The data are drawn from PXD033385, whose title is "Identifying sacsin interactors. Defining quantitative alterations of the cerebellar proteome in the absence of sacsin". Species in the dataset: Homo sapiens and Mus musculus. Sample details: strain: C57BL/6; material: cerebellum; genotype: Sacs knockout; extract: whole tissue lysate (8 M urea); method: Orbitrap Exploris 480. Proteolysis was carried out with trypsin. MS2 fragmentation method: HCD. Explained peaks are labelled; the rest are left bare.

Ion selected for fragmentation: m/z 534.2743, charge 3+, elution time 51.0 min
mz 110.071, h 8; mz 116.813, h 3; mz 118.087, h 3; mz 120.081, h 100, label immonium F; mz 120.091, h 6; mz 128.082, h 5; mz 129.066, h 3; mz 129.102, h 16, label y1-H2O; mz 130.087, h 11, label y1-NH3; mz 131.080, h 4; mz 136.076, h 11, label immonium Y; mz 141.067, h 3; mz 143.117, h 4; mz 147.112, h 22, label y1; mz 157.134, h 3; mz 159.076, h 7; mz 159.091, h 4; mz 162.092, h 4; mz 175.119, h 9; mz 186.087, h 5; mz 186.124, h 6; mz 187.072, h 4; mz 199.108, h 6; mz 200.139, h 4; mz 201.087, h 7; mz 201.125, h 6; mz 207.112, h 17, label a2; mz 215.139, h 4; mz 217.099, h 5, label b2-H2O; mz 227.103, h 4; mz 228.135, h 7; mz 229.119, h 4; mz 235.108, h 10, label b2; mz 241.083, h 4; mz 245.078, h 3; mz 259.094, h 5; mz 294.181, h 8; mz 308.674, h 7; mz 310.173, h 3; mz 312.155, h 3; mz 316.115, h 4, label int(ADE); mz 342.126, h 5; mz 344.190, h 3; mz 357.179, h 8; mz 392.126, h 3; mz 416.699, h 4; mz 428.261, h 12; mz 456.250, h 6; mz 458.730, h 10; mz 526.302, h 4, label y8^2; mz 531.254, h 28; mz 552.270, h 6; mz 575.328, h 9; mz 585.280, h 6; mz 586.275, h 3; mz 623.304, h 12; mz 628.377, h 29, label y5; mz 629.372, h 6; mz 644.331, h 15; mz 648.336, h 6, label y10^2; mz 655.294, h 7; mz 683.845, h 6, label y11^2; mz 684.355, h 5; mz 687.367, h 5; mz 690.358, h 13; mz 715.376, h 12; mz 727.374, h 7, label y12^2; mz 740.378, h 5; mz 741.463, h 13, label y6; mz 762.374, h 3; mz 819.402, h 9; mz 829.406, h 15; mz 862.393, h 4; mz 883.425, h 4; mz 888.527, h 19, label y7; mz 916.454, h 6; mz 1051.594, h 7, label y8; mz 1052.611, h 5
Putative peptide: FSADEYFIPREVK
Match confidence: 90%
Modified residues: none | Monoisotopic mass: 1599.7933 Da | Mass error: +4.8 ppm | Share of listed intensity explained: 43% | Cleavages seen: 8 of 12 | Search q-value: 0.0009 | Observed mass: 1599.801 Da | Order taken from the database: D4-E5, P9-V12